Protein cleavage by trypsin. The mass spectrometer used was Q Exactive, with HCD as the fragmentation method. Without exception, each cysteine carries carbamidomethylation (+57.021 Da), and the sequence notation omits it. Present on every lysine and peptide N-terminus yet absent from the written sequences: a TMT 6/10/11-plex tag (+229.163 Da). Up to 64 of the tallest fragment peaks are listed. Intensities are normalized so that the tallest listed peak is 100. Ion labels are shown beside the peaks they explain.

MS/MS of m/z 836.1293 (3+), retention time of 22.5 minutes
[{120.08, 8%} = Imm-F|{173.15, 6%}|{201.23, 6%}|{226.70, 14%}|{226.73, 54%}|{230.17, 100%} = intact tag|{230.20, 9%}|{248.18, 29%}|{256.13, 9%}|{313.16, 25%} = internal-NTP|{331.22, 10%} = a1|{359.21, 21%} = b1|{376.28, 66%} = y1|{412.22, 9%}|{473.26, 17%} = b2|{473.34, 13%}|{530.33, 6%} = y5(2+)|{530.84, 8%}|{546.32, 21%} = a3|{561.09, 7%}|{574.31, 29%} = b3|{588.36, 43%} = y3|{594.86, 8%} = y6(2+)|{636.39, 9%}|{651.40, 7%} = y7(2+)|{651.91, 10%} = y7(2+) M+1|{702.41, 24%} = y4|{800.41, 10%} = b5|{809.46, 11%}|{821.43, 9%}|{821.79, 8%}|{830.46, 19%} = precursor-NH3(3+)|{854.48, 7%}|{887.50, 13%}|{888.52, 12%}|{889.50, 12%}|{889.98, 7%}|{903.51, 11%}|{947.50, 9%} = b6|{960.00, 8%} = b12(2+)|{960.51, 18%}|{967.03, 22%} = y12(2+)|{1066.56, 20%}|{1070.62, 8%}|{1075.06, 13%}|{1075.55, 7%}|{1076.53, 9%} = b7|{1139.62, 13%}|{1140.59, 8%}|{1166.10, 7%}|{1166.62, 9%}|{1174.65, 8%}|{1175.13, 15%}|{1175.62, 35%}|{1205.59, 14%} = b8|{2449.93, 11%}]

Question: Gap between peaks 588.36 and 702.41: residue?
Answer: With a residue mass of 114.04, asparagine (N) matches the gap of 114.05.

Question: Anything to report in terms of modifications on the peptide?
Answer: None to report.

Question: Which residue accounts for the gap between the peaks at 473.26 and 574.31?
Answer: With a residue mass of 101.05, threonine (T) matches the gap of 101.05.

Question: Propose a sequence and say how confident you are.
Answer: ENTPEFEELEKNPDK, confident, 99%

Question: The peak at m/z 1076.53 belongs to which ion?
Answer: For m/z 1076.53, the assignment is b7: the first 7 residues (ENTPEFE), charge 1+.

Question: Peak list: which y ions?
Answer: y1, y3, y4, y5, y6, y7 and y12.

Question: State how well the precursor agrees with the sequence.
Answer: Computed m/z 836.1142, giving +18.1 ppm error.